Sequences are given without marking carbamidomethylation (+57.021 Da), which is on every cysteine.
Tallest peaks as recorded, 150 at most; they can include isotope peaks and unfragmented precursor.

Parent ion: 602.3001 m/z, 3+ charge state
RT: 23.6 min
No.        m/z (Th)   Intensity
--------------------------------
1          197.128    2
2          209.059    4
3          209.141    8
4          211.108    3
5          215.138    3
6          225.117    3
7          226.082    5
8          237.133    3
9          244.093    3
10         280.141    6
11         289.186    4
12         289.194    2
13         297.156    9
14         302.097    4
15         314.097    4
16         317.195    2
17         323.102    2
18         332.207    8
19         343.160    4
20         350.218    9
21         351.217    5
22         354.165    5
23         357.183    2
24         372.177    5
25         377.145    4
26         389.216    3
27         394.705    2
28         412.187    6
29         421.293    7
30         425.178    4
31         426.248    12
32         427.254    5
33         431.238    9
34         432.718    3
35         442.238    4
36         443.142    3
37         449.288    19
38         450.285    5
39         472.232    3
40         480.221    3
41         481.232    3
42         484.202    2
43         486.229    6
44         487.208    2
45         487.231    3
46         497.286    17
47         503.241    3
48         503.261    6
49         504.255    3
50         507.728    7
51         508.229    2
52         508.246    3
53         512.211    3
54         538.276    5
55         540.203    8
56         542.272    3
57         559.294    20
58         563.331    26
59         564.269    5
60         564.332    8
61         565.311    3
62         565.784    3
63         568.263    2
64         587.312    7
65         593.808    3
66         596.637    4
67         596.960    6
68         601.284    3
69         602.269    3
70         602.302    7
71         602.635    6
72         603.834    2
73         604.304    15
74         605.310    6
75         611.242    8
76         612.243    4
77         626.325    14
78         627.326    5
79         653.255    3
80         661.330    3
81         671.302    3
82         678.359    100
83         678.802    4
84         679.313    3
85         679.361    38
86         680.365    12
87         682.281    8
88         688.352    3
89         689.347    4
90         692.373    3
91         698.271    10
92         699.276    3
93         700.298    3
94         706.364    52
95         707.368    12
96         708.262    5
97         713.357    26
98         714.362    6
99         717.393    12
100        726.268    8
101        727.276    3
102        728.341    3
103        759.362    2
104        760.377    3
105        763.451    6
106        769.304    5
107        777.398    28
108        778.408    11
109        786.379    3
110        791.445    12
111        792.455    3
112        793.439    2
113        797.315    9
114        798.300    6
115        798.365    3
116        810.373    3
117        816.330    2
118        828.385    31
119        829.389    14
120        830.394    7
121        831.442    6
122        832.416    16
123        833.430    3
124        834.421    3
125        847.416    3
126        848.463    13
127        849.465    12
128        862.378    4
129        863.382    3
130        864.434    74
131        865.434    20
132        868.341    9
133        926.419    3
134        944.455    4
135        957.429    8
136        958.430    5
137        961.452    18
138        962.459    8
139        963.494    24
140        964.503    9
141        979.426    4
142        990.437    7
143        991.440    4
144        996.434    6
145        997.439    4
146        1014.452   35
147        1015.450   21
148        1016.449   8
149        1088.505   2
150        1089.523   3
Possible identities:
1. HVIVNDLGEDSEAHAAK (prob. 0.99)
Mods: none; Error: +1.8 ppm; Cleavages seen: 14 of 16; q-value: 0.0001; Precursor neutral mass: 1803.878 Da
Annotation:
289.19,y3
426.25,y4
497.29,y5
626.33,y6
713.36,y7
357.18,y7 2+
828.39,y8
957.43,y9
1014.45,y10
507.73,y10 2+
564.27,y11 2+
678.80,y13 2+
728.34,y14 2+
834.42,y16 2+
237.13,b2
350.22,b3
449.29,b4
563.33,b5
678.36,b6
791.45,b7
848.46,b8
810.37,y8-H2O
996.43,y10-H2O
332.21,b3-H2O
661.33,b6-NH3
831.44,b8-NH3
209.14,a2
421.29,a4
763.45,a7
602.30,p 3+
280.14,AHA internal
302.10,GED internal
343.16,NDL internal
425.18,SEAH internal
427.25,y4 iso1
508.23,y10 2+ iso1
564.33,b5 iso1
602.64,p 3+ iso1
627.33,y6 iso1
679.36,b6 iso1
680.37,b6 iso2
714.36,y7 iso1
792.46,b7 iso1
829.39,y8 iso1
830.39,y8 iso2
849.47,b8 iso1
958.43,y9 iso1
997.44,y10-H2O iso1
1015.45,y10 iso1
1016.45,y10 iso2

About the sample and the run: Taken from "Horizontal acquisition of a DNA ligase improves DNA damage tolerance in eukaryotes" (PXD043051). Sample from Adineta vaga. Sample details: material: whole animal soluble protein extract. Digestion was done with trypsin. Instrument | timsTOF Pro.